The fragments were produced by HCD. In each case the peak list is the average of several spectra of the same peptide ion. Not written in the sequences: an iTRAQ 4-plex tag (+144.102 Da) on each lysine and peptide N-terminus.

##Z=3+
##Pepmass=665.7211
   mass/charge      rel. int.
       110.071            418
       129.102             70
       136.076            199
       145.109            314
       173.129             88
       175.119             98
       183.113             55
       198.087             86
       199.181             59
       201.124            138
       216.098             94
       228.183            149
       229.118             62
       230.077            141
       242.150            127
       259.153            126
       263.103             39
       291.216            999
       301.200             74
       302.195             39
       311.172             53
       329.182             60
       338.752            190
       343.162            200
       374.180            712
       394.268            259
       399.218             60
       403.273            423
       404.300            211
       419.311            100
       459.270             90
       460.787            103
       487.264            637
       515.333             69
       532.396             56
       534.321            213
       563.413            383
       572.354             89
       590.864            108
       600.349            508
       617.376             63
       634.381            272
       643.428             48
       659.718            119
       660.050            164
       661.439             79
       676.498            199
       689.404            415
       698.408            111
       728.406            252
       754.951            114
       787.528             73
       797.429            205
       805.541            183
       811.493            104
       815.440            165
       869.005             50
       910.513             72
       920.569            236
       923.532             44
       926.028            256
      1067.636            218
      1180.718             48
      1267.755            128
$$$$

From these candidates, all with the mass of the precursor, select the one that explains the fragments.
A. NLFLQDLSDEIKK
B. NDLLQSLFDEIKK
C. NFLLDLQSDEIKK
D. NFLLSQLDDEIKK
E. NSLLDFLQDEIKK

It's B: NDLLQSLFDEIKK. b and y ions that find a matching peak: 10 for A, 24 for B, 10 for C, 10 for D and 12 for E.

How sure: 99%
Ion assignments:
m/z 145.109: whole tag
m/z 173.129: internal SL-CO
m/z 183.113: internal SL-H2O
m/z 198.087: internal QS-H2O
m/z 201.124: internal SL
m/z 216.098: internal QS
m/z 229.118: internal DL
m/z 242.150: internal LQ
m/z 259.153: b1
m/z 263.103: internal FD
m/z 291.216: y1
m/z 311.172: internal LQS-H2O
m/z 329.182: internal LQS
m/z 338.752: y3^2
m/z 374.180: b2
m/z 394.268: y4-H2O^2
m/z 403.273: y4^2
m/z 459.270: a3
m/z 460.787: y5^2
m/z 487.264: b3
m/z 515.333: internal EIK
m/z 534.321: y6^2
m/z 563.413: y2
m/z 572.354: a4
m/z 590.864: y7^2
m/z 600.349: b4
m/z 634.381: y8^2
m/z 659.718: prec-H2O^3
m/z 660.050: prec-NH3^3
m/z 676.498: y3
m/z 689.404: y9-H2O^2
m/z 698.408: y9^2
m/z 728.406: b5
m/z 754.951: y10^2
m/z 787.528: y4-H2O
m/z 797.429: b6-H2O
m/z 805.541: y4
m/z 811.493: y11^2
m/z 815.440: b6
m/z 869.005: y12^2
m/z 910.513: b7-H2O
m/z 920.569: y5
m/z 1067.636: y6
m/z 1180.718: y7
m/z 1267.755: y8